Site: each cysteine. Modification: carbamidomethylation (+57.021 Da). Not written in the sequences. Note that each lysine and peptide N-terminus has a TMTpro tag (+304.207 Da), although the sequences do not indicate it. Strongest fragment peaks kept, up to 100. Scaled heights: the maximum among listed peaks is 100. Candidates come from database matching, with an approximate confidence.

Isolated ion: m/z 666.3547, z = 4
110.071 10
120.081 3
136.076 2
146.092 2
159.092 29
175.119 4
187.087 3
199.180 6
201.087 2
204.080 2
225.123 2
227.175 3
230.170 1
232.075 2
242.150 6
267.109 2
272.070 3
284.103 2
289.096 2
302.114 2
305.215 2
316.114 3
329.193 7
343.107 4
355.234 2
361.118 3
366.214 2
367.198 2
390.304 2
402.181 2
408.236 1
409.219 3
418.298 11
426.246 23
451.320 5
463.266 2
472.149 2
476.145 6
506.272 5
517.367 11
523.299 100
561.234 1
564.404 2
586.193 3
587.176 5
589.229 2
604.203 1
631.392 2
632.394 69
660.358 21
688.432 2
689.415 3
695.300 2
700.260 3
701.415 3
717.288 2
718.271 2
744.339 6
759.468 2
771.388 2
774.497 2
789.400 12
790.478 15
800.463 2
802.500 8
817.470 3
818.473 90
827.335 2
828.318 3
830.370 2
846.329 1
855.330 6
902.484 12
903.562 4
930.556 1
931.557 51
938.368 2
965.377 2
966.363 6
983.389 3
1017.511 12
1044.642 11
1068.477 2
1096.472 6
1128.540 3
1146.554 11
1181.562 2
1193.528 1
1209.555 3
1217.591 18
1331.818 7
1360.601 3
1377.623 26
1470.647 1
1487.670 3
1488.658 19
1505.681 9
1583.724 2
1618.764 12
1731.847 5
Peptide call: LVDWIILQCAEDIEHPPPGR
Reliability: very strong
Close rivals: n/a
Mods: only the fixed ones; Chemical formula: C114[13C]7H189N29[15N]2O34S; Mass error: -0.5 ppm; Matched intensity: 83%; Protein match: Transgelin-3 (Tagln3, P37805); Location: 30-49; Species: Rattus norvegicus
Peak annotations: 175.119 is y_1 | 329.193 is y_3 | 426.246 is y_4 | 523.299 is y_5 | 660.358 is y_6 | 789.400 is y_7 | 902.484 is y_8 | 1017.511 is y_9 | 1146.554 is y_10 | 1217.591 is y_11 | 1377.623 is y_12 | 1505.681 is y_13 | 1618.764 is y_14 | 1731.847 is y_15 | 418.298 is b_1 | 517.367 is b_2 | 632.394 is b_3 | 818.473 is b_4 | 931.557 is b_5 | 1044.642 is b_6 | 408.236 is y_4-H2O | 409.219 is y_4-NH3 | 506.272 is y_5-NH3 | 771.388 is y_7-H2O | 1128.540 is y_10-H2O | 1360.601 is y_12-NH3 | 1487.670 is y_13-H2O | 1488.658 is y_13-NH3 | 744.339 is y_13-H2O²⁺ | 800.463 is b_4-H2O | 390.304 is a_1 | 790.478 is a_4 | 903.562 is a_5 | 199.180 is internal II-CO | 201.087 is internal AE | 204.080 is internal CA-CO | 227.175 is internal II | 232.075 is internal CA | 242.150 is internal LQ | 267.109 is internal EH | 289.096 is internal QC | 302.114 is internal DW | 316.114 is internal AED | 343.107 is internal CAE-H2O | 355.234 is internal ILQ | 361.118 is internal CAE | 402.181 is internal LQC | 476.145 is internal CAED | 110.071 is immonium H | 159.092 is immonium W | 305.215 is cleaved tag

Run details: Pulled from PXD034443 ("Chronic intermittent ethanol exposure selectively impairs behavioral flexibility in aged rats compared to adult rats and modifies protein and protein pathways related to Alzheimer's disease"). The sample originates from Rattus norvegicus. Experimental condition: material: hippocampus; time: young adult (8 weeks old at start); tmt mix: ethanol gavage and water gavage rats; fraction: 6. Peptides were generated by digestion with trypsin. Analysis was carried out on Q Exactive HF.